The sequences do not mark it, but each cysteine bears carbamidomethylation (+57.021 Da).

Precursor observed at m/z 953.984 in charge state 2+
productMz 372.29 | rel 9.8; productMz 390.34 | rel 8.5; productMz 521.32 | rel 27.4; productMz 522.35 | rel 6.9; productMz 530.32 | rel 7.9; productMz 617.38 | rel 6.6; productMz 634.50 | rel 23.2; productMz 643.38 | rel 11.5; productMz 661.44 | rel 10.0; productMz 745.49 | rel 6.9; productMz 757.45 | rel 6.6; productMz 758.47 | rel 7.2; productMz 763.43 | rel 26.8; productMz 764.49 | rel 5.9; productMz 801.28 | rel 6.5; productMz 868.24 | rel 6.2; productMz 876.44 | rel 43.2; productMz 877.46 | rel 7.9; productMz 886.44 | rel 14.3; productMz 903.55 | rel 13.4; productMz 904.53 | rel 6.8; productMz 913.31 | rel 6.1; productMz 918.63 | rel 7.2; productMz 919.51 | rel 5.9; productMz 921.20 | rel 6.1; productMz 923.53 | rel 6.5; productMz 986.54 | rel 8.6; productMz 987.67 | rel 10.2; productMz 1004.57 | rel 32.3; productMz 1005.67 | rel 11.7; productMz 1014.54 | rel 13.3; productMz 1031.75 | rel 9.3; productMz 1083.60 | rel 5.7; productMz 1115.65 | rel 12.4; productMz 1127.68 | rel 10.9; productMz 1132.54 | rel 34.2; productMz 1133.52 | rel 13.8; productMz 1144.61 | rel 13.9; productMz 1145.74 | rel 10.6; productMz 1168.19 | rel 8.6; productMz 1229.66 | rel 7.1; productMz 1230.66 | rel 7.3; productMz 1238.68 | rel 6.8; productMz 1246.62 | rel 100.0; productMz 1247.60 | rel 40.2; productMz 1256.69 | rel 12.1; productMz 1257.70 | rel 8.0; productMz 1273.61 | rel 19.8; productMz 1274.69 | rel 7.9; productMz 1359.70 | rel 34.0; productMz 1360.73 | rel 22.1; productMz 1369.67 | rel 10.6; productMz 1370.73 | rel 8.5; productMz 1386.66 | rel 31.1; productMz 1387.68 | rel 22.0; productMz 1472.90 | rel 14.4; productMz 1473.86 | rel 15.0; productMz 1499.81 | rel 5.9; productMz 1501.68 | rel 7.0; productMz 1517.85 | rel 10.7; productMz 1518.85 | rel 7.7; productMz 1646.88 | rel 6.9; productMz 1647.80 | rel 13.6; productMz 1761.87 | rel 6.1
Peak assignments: y10 (1246.62); y7 (876.44); y10 isotope (1247.60); y9 (1132.54); y11 (1359.70); y8 (1004.57); b12 (1386.66); y4 (521.32); y6 (763.43); y5 (634.50); y11 isotope (1360.73); b12 isotope (1387.68); b11 (1273.61); y12 isotope (1473.86); y12 (1472.90); b8-17 (886.44); b10 (1144.61); y9 isotope (1133.52); b8 (903.55); b9-17 (1014.54); y9-17 (1115.65); b11-17 (1256.69); y8 isotope (1005.67); b6-18 (643.38); b10-17 (1127.68); b13 (1517.85); b12-17 (1369.67); b10 isotope (1145.74); b6 (661.44); y3-18 (372.29); b9 (1031.75); y8-18 (986.54); b12-17 isotope (1370.73); y3 (390.34); b11-17 isotope (1257.70); b5-18 (530.32); b11 isotope (1274.69); y7 isotope (877.46); b13 isotope (1518.85); b7-17 (758.47); y10-17 (1229.66); y4 isotope (522.35); b14 (1646.88); y6-18 (745.49); b8 isotope (904.53); b7-18 (757.45); y5-17 (617.38); b13-18 (1499.81); y6 isotope (764.49)
Proposed peptide: TGFELLNQQLEIMENK
How sure: 99%
Also possible: n/a
Calculated monoisotopic mass: 1905.9506 Da | Share of listed intensity explained: 88% | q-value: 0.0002 | Residues whose order the peaks leave open: T1-E4, N15-K16

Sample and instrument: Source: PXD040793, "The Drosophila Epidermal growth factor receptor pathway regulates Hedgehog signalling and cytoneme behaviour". This one is from Drosophila melanogaster. Conditions of this sample: material: whole larvae; genotype: act-Gal4, Gal80ts > UAS-Ihog-RFP; treatment: RFP-Trap pull-down of Ihog-RFP; time: 18 h transgene expression; extract: RFP-Trap immunoprecipitate. Proteins were digested with trypsin. Spectra were acquired by CID fragmentation; the instrument was LTQ Orbitrap Velos. Expect fragment mass errors of up to 0.5 m/z.